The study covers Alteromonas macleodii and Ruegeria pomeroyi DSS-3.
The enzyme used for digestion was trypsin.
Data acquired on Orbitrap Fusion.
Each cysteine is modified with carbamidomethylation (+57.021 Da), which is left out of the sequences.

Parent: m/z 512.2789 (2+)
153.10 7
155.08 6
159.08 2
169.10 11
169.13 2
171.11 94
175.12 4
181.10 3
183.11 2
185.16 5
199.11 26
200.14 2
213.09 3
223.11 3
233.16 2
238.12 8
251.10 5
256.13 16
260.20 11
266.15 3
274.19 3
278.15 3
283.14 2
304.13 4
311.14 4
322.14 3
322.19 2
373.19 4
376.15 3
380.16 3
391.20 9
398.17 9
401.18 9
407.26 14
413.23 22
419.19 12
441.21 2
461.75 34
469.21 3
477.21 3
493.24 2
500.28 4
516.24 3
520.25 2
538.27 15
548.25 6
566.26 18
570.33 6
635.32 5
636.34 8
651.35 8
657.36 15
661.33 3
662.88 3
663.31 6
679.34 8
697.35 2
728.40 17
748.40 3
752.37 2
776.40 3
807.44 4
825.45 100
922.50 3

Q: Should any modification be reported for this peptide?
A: None to report.

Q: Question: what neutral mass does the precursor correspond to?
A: Evaluating 2 × (m/z − 1.00728) gives 1022.543 Da.

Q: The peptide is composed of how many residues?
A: A total of 9 residues.

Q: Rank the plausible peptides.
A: TPPASYFLK
Match probability: 99%
Could also be: n/a

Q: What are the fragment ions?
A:
AS internal 159.08
PA internal 169.10
a2 171.11
b2-H2O 181.10
b2 199.11
SY-CO internal 223.11
PAS-H2O internal 238.12
SY internal 251.10
PAS internal 256.13
y2 260.20
PPA internal 266.15
b3-H2O 278.15
YF-CO internal 283.14
ASY-H2O internal 304.13
YF internal 311.14
ASY internal 322.14
SYF-H2O internal 380.16
SYF internal 398.17
y3 407.26
y7(2+) 413.23
PASY internal 419.19
y8(2+) 461.75
ASYF internal 469.21
PASYF internal 566.26
y4 570.33
y5 657.36
PPASYF internal 663.31
PASYFL internal 679.34
y6 728.40
y7-H2O 807.44
y7 825.45
y8 922.50

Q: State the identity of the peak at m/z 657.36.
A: m/z 657.36 = y5; the last 5 residues (SYFLK), charge 1+.

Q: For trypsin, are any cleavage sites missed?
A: It has none.

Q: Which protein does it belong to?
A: Large ribosomal subunit protein uL11 (rplK, Q5LMP9, Ruegeria pomeroyi), residues 73 to 81.